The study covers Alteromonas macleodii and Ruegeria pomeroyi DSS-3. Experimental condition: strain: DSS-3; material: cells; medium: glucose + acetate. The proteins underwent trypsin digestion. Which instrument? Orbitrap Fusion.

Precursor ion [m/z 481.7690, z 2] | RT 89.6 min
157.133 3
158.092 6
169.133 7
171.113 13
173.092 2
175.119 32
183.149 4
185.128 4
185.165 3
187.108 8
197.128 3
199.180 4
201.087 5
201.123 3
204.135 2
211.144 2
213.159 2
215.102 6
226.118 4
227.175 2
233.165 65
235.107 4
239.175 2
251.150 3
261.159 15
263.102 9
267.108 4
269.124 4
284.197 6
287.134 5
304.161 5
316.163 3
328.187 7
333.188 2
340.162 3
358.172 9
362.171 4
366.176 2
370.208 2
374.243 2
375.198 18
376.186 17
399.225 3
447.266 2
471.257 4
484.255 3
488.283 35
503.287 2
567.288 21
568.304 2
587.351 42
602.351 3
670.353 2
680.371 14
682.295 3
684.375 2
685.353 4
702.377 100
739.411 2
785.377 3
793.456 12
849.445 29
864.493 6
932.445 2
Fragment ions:
| m/z | ion |
|---|---|
| 175.119 | y1 +R |
| 304.161 | y2 +E |
| 375.198 | y3 +A |
| 488.283 | y4 +L |
| 587.351 | y5 +V |
| 702.377 | y6 +D |
| 849.445 | y7 +F |
| 261.159 | b2 +LF |
| 376.186 | b3 +D |
| 158.092 | y1-NH3 |
| 287.134 | y2-NH3 |
| 471.257 | y4-NH3 |
| 685.353 | y6-NH3 |
| 358.172 | b3-H2O |
| 233.165 | a2 |
| 157.133 | internal-LA-CO |
| 173.092 | internal-AE-CO |
| 185.128 | internal-LA |
| 185.165 | internal-VL-CO |
| 187.108 | internal-DV-CO |
| 201.087 | internal-AE |
| 213.159 | internal-VL |
| 215.102 | internal-DV |
| 235.107 | internal-FD-CO |
| 263.102 | internal-FD |
| 284.197 | internal-VLA |
| 328.187 | internal-DVL |
| 362.171 | internal-FDV |
| 399.225 | internal-DVLA |
Match: LFDVLAER (secure, 99%)
Mods: none | Elemental formula: C44H71N11O13 | Monoisotopic mass: 961.5233 Da | Bond coverage: 7 of 7 | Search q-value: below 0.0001 | Protein: Large ribosomal subunit protein bL17 (rplQ, Q5LW31) | Protein's organism: Ruegeria pomeroyi | Neutral mass: 961.523 Da | Residues the ladder does not order: none